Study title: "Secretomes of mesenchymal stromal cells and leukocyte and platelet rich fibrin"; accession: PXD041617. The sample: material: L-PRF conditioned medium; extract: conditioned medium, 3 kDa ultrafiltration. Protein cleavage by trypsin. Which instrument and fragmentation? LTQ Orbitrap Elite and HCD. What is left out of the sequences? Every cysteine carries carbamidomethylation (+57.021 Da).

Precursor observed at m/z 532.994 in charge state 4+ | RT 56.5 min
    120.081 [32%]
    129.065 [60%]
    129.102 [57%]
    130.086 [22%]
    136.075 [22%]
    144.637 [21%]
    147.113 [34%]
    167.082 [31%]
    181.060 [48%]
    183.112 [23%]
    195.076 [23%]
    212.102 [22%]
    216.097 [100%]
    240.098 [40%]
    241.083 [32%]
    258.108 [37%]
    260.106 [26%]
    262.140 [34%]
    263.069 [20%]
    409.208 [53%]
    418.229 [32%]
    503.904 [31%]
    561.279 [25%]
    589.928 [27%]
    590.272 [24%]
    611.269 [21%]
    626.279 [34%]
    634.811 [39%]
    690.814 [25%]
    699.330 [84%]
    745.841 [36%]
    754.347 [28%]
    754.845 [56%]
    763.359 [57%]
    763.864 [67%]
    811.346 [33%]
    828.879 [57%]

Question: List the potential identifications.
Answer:
* SQEQMQEFRASFNHFDK | 99%

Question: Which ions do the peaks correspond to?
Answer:
- 120.081: F immonium
- 129.102: y1-H2O
- 130.086: y1-NH3
- 147.113: y1
- 216.097: b2
- 240.098: int(QE-H2O)
- 258.108: int(QE)
- 260.106: int(QM)
- 262.140: y2
- 409.208: y3
- 561.279: y9 2+
- 634.811: y10 2+
- 690.814: y11-NH3 2+
- 699.330: y11 2+
- 754.347: y12-H2O 2+
- 754.845: y12-NH3 2+
- 763.359: y12 2+
- 763.864: y12 2+ isotope
- 828.879: y13 2+

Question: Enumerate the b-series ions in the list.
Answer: b2.

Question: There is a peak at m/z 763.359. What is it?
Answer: Ion y12 2+ is the peak at m/z 763.359: the last 12 residues (QEFRASFNHFDK), charge 2+.

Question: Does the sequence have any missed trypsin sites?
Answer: The chain stayed uncut after R9, which makes 1.